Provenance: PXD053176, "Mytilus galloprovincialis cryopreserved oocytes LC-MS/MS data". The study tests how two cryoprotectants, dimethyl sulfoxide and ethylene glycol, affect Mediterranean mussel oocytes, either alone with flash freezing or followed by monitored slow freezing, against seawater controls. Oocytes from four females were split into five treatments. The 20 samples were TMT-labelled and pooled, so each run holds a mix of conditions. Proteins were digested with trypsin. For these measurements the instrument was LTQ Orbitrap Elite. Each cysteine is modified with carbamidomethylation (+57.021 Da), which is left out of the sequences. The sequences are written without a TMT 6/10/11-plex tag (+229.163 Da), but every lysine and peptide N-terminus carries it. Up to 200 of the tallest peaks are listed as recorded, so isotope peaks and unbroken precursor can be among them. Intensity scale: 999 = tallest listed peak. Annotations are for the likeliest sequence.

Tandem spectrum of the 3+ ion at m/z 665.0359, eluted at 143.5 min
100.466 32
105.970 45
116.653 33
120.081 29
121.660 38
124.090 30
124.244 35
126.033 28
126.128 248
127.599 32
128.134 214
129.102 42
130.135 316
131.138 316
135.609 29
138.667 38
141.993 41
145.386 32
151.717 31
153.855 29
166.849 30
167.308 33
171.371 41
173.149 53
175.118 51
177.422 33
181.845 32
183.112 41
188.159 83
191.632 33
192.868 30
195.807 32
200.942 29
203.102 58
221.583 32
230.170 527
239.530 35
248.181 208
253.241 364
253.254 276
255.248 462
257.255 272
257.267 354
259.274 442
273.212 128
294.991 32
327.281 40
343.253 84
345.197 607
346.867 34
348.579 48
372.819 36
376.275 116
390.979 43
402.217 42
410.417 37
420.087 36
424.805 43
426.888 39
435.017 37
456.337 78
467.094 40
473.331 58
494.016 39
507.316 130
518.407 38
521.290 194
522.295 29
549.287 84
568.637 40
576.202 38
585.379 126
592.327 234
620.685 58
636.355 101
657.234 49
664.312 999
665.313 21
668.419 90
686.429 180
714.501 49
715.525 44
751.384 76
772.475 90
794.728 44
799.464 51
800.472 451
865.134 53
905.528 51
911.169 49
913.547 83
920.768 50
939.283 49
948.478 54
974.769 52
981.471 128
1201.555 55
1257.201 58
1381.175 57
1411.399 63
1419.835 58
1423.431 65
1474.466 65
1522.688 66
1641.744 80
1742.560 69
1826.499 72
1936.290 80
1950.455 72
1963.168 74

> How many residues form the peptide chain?
The peptide has 13 residues.

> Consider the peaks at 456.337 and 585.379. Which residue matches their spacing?
Delta = 129.042; match: glutamate (E) (residue mass 129.043).

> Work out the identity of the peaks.
376.275 is y1 +K; 507.316 is y2 +M; 636.355 is y3 +E; 751.384 is y4 +D; 981.471 is y6 +TE; 343.253 is b1 +L; 456.337 is b2 +L; 585.379 is b3 +E; 686.429 is b4 +T; 800.472 is b5 +N; 913.547 is b6 +L; 668.419 is b4-H2O; 772.475 is a5; 230.170 is intact tag; 126.128 is reporter ion; 128.134 is reporter ion; 130.135 is reporter ion; 131.138 is reporter ion

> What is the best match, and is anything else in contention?
#1 LLETNLVTEDEMK 0.99

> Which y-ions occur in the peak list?
y1, y2, y3, y4 and y6.